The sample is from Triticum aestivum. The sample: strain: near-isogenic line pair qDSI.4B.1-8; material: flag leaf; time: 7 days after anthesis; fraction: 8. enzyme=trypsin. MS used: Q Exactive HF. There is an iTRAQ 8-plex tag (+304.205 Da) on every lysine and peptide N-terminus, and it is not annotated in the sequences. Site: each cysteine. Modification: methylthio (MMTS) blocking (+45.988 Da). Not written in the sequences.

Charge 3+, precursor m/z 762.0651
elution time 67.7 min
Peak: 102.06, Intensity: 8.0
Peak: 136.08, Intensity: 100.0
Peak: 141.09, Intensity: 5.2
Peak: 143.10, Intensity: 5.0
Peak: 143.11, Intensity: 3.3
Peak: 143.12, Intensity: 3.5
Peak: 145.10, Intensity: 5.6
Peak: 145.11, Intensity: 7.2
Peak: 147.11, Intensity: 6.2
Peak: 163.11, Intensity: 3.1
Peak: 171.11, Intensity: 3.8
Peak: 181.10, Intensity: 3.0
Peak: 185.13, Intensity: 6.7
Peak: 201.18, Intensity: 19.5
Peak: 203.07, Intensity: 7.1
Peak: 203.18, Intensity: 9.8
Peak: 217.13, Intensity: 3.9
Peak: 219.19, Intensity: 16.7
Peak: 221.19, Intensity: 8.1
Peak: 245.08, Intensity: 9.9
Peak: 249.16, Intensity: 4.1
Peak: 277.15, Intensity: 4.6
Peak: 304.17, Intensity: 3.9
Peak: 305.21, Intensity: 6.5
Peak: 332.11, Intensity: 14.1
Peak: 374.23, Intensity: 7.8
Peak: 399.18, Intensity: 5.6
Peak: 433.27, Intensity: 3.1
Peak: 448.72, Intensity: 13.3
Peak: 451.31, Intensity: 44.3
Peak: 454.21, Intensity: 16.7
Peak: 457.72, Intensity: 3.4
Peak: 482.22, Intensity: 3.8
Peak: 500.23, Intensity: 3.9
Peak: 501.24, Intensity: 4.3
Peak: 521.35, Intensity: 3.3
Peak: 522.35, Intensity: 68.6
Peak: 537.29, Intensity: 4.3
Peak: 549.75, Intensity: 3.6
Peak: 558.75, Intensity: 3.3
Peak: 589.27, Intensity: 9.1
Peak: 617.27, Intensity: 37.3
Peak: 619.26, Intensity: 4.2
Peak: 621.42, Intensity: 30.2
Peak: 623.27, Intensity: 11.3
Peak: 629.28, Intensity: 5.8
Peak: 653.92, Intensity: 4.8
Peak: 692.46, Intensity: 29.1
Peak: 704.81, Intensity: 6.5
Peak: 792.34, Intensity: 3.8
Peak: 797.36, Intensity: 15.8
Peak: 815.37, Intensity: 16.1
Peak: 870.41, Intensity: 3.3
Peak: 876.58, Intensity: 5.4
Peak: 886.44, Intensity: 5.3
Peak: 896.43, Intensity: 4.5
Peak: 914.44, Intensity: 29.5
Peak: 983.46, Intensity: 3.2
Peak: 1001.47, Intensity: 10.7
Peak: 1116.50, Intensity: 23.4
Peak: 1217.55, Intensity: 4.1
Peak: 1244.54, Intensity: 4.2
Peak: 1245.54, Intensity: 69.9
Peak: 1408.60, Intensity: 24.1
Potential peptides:
1) CYPTVSDEYLAAVAK - confident, 99%
Modified residues: only the fixed ones
Elemental formula: C88[13C]14H162N22[15N]2O30S2
Theoretical neutral mass: 2283.1741 Da
Observed mass: 2283.173 Da
Order not fixed by the main ion series: P3-T4, L10-A11
Identified fragments: immonium E = 102.06, immonium Y = 136.08, int(AV-CO) = 143.12, int(AV) = 171.11, int(LA) = 185.13, int(SD) = 203.07, int(DE) = 245.08, int(YL-CO) = 249.16, int(YL) = 277.15, cleaved tag = 305.21, int(SDE) = 332.11, y1+ = 451.31, b1+ = 454.21, int(PTVSD) = 500.23, y2+ = 522.35, a2+ = 589.27, b2+ = 617.27, y3+ = 621.42, int(PTVSDE) = 629.28, y4+ = 692.46, b4-H2O+ = 797.36, b4+ = 815.37, y6+ = 876.58, a5+ = 886.44, b5-H2O+ = 896.43, b5+ = 914.44, b6-H2O+ = 983.46, b6+ = 1001.47, b7+ = 1116.50, a8+ = 1217.55, b8+ = 1245.54, b9+ = 1408.60